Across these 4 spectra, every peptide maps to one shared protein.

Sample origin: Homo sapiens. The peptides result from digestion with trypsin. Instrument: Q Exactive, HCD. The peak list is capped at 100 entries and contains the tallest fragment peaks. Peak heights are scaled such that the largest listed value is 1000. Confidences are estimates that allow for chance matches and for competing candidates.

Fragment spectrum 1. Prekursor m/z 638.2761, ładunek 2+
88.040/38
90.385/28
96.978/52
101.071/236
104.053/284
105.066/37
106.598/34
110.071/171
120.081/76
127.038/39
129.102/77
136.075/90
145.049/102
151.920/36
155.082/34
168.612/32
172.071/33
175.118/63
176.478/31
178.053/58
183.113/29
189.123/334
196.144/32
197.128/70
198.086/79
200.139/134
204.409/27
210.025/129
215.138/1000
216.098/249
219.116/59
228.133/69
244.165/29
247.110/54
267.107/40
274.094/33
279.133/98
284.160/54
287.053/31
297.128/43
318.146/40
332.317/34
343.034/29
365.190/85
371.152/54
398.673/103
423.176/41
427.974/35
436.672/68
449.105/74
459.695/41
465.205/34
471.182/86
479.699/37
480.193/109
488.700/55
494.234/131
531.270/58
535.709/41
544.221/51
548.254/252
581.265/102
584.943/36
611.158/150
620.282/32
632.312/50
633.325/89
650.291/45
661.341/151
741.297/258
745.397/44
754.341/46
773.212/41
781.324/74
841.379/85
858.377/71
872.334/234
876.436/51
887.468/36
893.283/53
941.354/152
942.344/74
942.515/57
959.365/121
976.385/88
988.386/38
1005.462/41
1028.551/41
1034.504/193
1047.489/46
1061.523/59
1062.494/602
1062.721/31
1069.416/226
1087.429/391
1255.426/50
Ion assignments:
y2 189.123
b2 228.133
b3 365.190
b4 494.234
b5 581.265
b6 741.297
b6++ 371.152
b7 872.334
b7++ 436.672
b8 959.365
b8++ 480.193
b9 1087.429
b9++ 544.221
b8-H2O 941.354
b8-NH3 942.344
b8-H2O++ 471.182
b9-H2O 1069.416
b9-NH3++ 535.709
a2 200.139
imm Q 101.071
imm M 104.053
imm H 110.071
Best candidate: NIHESC[Carbamidomethyl]MSQIG (0.99)

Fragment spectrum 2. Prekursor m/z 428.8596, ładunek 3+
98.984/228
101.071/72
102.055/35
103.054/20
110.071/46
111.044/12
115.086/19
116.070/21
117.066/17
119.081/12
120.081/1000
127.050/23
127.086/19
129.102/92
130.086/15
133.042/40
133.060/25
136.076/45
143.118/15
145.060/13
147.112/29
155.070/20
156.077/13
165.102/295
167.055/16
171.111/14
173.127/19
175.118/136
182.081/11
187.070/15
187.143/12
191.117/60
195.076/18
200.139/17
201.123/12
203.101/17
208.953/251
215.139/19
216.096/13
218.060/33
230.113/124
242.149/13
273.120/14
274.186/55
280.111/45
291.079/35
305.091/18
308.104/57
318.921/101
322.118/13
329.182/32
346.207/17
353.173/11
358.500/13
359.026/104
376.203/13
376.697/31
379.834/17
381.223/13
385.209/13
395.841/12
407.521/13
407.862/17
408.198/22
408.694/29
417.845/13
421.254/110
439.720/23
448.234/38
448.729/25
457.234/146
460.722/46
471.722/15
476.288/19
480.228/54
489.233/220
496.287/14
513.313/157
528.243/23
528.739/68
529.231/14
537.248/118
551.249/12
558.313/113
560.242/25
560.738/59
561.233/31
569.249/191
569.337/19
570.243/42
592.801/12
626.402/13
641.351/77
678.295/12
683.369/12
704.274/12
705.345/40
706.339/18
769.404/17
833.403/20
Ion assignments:
y1 175.118
y2 274.186
y3 421.254
y4 558.313
y5 705.345
y5++ 353.173
y6 833.403
y7++ 460.722
y8++ 489.233
y9++ 569.249
y9+++ 379.834
b2 308.104
y5-CH4SO 641.351
y6-CH4SO 769.404
y6-NH3++ 408.694
y8-CH4SO++ 457.234
y8-H2O++ 480.228
y9-CH4SO++ 537.248
y9-H2O++ 560.242
y9-NH3++ 560.738
a2 280.111
precursor-CH4SO+++ 407.521
int. GS-CO 117.066
int. GS-H2O 127.050
int. GS 145.060
int. SQ 216.096
int. C[Carbamidomethyl]G 218.060
int. GSQ 273.120
int. C[Carbamidomethyl]GS 305.091
imm Q 101.071
imm H 110.071
imm F 120.081
imm C(cam) 133.042
Best candidate: FC[Carbamidomethyl]GSQM[Oxidation]HFVR (0.99)

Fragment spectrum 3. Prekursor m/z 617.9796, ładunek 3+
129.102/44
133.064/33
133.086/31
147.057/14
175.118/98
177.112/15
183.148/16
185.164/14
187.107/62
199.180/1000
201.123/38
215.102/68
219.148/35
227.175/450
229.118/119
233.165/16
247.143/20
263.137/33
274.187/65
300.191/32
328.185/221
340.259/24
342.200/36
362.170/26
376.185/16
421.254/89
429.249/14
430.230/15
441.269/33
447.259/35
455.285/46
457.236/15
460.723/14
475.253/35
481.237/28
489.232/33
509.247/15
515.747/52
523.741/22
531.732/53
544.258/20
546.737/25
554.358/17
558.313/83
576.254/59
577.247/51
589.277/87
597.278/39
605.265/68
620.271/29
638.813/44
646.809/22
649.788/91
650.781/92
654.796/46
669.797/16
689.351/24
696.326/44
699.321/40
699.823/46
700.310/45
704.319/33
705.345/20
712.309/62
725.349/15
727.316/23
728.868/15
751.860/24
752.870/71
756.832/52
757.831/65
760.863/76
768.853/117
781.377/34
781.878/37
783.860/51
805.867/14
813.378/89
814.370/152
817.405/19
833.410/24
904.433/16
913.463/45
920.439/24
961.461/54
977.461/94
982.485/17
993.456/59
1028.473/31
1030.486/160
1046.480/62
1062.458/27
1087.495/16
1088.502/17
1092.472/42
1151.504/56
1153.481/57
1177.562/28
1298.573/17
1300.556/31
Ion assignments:
y1 175.118
y2 274.187
y3 421.254
y4 558.313
y5 705.345
y6 833.410
y7 920.439
y7++ 460.723
y8 977.461
y8++ 489.232
y9 1151.504
y9++ 576.254
y10 1298.573
y10++ 649.788
y11++ 699.321
y12++ 756.832
y13++ 813.378
b2 227.175
b3 340.259
b4 455.285
b5 554.358
y8-CH4SO 913.463
y8-CH4SO++ 457.236
y9-CH4SO++ 544.258
y13-CH4SO++ 781.377
a2 199.180
int. DV-CO 187.107
int. LD-CO 201.123
int. DV 215.102
int. VF-CO 219.148
int. LD 229.118
int. VF 247.143
int. LDV 328.185
int. ILD 342.200
int. DVF 362.170
int. ILDV 441.269
int. LDVF 475.253
y11++ isotope 699.823
y13-CH4SO++ isotope 781.878
Best candidate: LILDVFC[Propionamide]GSQM[Oxidation]HFVR (0.90)

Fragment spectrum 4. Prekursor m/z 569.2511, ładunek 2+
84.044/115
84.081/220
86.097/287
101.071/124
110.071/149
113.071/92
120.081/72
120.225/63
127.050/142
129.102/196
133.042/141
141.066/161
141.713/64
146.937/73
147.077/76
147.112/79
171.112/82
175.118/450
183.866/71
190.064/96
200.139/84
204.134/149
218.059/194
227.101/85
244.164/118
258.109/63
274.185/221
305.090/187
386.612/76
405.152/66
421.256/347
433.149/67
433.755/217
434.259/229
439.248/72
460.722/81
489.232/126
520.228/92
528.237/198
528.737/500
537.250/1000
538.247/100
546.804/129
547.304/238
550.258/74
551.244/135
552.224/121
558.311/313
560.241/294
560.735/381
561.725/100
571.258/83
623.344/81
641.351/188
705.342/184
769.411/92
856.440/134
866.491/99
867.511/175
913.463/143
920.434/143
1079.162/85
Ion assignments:
y1 175.118
y2 274.185
y3 421.256
y4 558.311
y5 705.342
y7 920.434
y7++ 460.722
y8++ 489.232
b2 218.059
b3 305.090
b4 433.149
y5-CH4SO 641.351
y6-CH4SO 769.411
y7-CH4SO 856.440
y8-CH4SO 913.463
a1 133.042
a2 190.064
a4 405.152
precursor-CH4SO++ 537.250
precursor-H2O++ 560.241
precursor-NH3++ 560.735
imm Q-NH3 84.044
imm Q 101.071
imm H 110.071
imm F 120.081
Best candidate: C[Carbamidomethyl]GSQM[Oxidation]HFVR (0.99)

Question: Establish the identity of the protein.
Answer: Glucose-6-phosphate 1-dehydrogenase (G6PD, P11413).

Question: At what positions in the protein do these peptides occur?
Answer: NIHESCMSQIG (153-163), LILDVFCGSQMHFVR (440-454), FCGSQMHFVR (445-454), CGSQMHFVR (446-454).

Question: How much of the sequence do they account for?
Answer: 26 of its 515 residues (5%).